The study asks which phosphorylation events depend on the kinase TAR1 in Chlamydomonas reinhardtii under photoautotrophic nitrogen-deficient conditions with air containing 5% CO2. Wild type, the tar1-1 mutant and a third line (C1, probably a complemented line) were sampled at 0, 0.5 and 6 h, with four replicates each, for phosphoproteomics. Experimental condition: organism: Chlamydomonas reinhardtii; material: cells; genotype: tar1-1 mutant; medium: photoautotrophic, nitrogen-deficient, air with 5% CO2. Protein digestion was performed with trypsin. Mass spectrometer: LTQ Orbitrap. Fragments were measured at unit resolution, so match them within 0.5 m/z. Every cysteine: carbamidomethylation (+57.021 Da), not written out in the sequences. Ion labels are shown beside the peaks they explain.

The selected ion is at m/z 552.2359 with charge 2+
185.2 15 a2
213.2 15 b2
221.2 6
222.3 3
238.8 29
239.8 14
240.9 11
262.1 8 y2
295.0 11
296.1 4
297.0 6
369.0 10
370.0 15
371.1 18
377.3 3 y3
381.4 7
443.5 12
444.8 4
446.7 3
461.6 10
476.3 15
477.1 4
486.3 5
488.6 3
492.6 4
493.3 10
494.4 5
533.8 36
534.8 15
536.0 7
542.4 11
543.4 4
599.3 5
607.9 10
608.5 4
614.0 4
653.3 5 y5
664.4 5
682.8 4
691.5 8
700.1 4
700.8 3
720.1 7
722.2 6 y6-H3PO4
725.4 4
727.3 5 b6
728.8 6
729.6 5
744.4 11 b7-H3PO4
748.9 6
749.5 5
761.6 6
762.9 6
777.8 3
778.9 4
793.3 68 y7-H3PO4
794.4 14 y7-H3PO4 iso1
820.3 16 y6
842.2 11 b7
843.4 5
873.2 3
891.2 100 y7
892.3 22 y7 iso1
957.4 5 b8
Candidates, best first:
1. VIAS[Phospho]FEDDK | 0.99
Chemical formula: C45H71N10O20P; Monoisotopic mass: 1102.4584 Da; Mass error: -1.0 ppm; Matched intensity: 44%; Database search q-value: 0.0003; Observed mass: 1102.457 Da; Residues the ladder does not order: V1-I2, F5-E6